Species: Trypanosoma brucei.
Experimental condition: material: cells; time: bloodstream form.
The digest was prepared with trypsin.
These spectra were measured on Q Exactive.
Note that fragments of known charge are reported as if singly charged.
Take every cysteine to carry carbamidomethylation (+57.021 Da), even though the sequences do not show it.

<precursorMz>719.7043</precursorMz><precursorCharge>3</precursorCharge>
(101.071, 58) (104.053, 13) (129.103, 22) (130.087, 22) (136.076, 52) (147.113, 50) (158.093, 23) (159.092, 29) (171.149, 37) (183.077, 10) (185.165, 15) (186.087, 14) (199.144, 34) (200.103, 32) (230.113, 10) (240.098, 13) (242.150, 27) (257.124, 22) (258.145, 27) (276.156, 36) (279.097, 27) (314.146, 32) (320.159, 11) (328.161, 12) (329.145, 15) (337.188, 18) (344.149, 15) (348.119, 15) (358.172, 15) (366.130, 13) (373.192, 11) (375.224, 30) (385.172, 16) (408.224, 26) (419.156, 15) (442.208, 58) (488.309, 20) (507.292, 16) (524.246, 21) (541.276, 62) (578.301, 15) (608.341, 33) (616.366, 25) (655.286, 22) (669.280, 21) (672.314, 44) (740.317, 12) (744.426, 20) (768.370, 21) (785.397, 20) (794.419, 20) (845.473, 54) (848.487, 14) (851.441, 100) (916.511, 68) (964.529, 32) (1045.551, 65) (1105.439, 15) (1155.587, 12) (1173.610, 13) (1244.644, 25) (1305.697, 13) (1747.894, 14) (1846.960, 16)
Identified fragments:
147.113 → y1+
276.156 → y2+
375.224 → y3+
488.309 → y4+
616.366 → y5+
744.426 → y6+
845.473 → y7+
916.511 → y8+
1045.551 → y9+
1173.610 → y10+
1244.644 → y11+
186.087 → b2+
314.146 → b3+
442.208 → b4+
541.276 → b5+
672.314 → b6+
785.397 → b7+
129.103 → y1-H2O+
130.087 → y1-NH3+
258.145 → y2-H2O+
578.301 → y10-H2O++
524.246 → b5-NH3+
655.286 → b6-NH3+
768.370 → b7-NH3+
158.093 → a2+
200.103 → internal-AQ
230.113 → internal-TQ
242.150 → internal-LQ
257.124 → internal-QQ
328.161 → internal-AQQ
329.145 → internal-AQE
358.172 → internal-TQQ
373.192 → internal-MLQ
101.071 → Imm-Q
104.053 → Imm-M
Proposed sequence: NAQQVMLQAQEATQQLVEK
How sure: 99%
Modifications: none | Precursor error: +0.7 ppm | Matched intensity: 61% | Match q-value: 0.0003 | Protein's organism: Trypanosoma brucei